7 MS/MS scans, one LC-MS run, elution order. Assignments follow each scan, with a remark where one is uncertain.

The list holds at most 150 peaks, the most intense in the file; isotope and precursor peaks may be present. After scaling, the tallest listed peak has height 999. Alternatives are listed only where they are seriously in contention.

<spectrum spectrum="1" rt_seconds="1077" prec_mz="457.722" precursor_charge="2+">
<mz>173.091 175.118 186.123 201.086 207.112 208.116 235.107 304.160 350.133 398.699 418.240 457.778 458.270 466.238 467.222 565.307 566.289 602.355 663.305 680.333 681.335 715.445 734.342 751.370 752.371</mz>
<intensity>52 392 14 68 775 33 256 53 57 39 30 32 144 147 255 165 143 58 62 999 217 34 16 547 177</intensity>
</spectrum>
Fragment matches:
- 175.118: y1
- 207.112: a2
- 208.116: a2 isotope
- 235.107: b2
- 304.160: y2
- 467.222: y3
- 566.289: y4
- 663.305: y5-NH3
- 680.333: y5
- 681.335: y5 isotope
- 734.342: y6-NH3
- 751.370: y6
- 752.371: y6 isotope
Peptide: YANVYQ[Deamidated]R, 85%; else YAN[Deamidated]VYQR, 10%
The peaks do not settle the modification site.
Elemental formula: C41H59N11O13
Monoisotopic mass: 913.4294 Da
Order taken from the database: none

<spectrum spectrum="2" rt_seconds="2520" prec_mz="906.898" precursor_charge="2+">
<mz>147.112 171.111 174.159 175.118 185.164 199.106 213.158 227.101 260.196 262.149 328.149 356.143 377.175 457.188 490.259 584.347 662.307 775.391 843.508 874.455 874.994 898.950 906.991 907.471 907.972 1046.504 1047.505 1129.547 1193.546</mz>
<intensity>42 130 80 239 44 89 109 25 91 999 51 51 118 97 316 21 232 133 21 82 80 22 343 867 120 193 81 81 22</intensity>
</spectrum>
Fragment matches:
- 171.111: a2
- 175.118: y1
- 185.164: VI-CO internal
- 199.106: b2
- 213.158: VI internal
- 227.101: PE internal
- 262.149: y2
- 328.149: b3
- 356.143: PEE internal
- 377.175: y3
- 457.188: b4
- 490.259: y4
- 662.307: y6
- 775.391: y7
- 874.455: y8
- 1046.504: y10
- 1047.505: y10 isotope
- 1129.547: y11-CH4SO
- 1193.546: y11
Peptide: TPEEYM[Oxidation]GDVIGDLN[Deamidated]SR, 99%
Elemental formula: C75H117N19O31S
Monoisotopic mass: 1811.7884 Da
Order taken from the database: T1-P2, G7-D8, G11-D12

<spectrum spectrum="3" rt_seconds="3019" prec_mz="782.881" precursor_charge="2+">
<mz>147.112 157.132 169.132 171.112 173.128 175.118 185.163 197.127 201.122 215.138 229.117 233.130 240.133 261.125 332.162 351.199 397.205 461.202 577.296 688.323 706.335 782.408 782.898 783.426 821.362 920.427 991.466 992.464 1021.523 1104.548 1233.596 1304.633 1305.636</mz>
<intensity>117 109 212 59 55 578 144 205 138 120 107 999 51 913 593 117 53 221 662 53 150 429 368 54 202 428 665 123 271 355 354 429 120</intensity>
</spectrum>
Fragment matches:
- 147.112: y1
- 171.112: AV internal
- 197.127: b2-CH4SO
- 233.130: a2
- 261.125: b2
- 332.162: b3
- 351.199: y3
- 397.205: b4-CH4SO
- 461.202: b4
- 577.296: y5
- 688.323: y6-H2O
- 706.335: y6
- 821.362: y7
- 920.427: y8
- 991.466: y9
- 992.464: y9 isotope
- 1104.548: y10
- 1233.596: y11
- 1304.633: y12
- 1305.636: y12 isotope
Peptide: M[Oxidation]LAELAVN[Deamidated]EPEGFK, 99%
Elemental formula: C69H109N15O24S
Monoisotopic mass: 1563.7491 Da
Order taken from the database: M1-L2, P10-E11, G12-F13

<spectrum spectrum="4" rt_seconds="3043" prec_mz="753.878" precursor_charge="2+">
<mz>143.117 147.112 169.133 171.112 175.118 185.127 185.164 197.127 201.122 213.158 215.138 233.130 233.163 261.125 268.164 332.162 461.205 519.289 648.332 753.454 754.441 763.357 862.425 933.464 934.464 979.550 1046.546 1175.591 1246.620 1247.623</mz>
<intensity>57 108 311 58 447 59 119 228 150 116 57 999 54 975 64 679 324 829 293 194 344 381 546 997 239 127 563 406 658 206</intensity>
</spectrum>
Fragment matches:
- 143.117: AV-CO internal
- 147.112: y1
- 171.112: AV internal
- 185.127: LA internal
- 197.127: b2-CH4SO
- 233.130: a2
- 261.125: b2
- 268.164: b3-CH4SO
- 332.162: b3
- 461.205: b4
- 519.289: y5
- 648.332: y6
- 763.357: y7
- 862.425: y8
- 933.464: y9
- 934.464: y9 isotope
- 1046.546: y10
- 1175.591: y11
- 1246.620: y12
- 1247.623: y12 isotope
Peptide: M[Oxidation]LAELAVN[Deamidated]EPAGFK, 99%
Elemental formula: C67H107N15O22S
Monoisotopic mass: 1505.7436 Da
Order taken from the database: M1-L2, P10-F13

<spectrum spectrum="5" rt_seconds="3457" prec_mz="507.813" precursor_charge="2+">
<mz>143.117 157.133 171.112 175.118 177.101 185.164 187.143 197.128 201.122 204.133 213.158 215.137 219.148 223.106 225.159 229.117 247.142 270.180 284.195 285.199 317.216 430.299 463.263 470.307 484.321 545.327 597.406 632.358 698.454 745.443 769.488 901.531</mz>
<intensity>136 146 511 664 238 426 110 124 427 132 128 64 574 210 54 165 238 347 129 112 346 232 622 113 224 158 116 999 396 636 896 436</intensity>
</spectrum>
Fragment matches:
- 143.117: a2
- 171.112: b2
- 204.133: y2
- 270.180: b3
- 284.195: LLG internal
- 317.216: y3
- 430.299: y4
- 545.327: y5
- 632.358: y6
- 745.443: y7
- 901.531: y9
Peptide: LGVISN[Deamidated]LLGK, 99%
Elemental formula: C46H83N11O14
Monoisotopic mass: 1013.6121 Da
Order taken from the database: G9-K10

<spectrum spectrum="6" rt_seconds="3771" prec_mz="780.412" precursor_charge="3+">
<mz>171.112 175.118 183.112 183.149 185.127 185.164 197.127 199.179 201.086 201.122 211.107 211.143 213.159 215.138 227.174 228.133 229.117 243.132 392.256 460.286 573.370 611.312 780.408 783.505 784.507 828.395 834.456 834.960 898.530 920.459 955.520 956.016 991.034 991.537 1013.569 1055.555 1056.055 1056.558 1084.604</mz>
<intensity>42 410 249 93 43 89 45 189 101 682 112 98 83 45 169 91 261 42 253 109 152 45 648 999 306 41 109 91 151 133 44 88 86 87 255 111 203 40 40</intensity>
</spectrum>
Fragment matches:
- 175.118: y1
- 392.256: y7 2+
- 460.286: y4
- 573.370: y5
- 783.505: y7
- 784.507: y7 isotope
- 898.530: y8
Peptide: GVEEELGRELGAAEDPLLVSVR as its M+1 isotope, 60%; else something else, 40%

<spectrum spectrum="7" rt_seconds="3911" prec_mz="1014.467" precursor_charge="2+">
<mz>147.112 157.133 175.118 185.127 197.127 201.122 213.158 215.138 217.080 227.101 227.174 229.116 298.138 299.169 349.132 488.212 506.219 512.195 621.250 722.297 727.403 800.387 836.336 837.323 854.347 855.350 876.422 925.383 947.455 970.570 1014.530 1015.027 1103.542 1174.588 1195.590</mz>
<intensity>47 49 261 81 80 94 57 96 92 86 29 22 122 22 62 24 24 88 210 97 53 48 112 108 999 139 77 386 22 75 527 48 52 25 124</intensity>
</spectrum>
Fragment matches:
- 157.133: a2
- 185.127: b2
- 217.080: y2-NH3
- 227.101: PE internal
- 298.138: PEA internal
- 299.169: b3
- 349.132: y3
- 506.219: PGTSY internal
- 512.195: y4
- 621.250: PGTSYD internal
- 800.387: b8
- 836.336: y8-H2O
- 837.323: y8-NH3
- 854.347: y8
- 855.350: y8 isotope
- 925.383: y9
- 947.455: b9
- 1103.542: b11
- 1174.588: b12
Peptide: AINPEAGFFGVAPGTSYDTN, 90%
Elemental formula: C91H130N22O31
Monoisotopic mass: 2026.9272 Da
Order taken from the database: A1-I2, P4-F8, G10-V11, P13-S16, D18-N20

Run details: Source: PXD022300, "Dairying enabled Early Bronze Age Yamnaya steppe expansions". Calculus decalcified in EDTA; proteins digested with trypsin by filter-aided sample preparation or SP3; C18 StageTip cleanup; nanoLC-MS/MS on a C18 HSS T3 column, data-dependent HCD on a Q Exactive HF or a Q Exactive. Sample details: organism: Homo sapiens; material: dental calculus (ancient). The protease here was trypsin. Spectra from Q Exactive HF.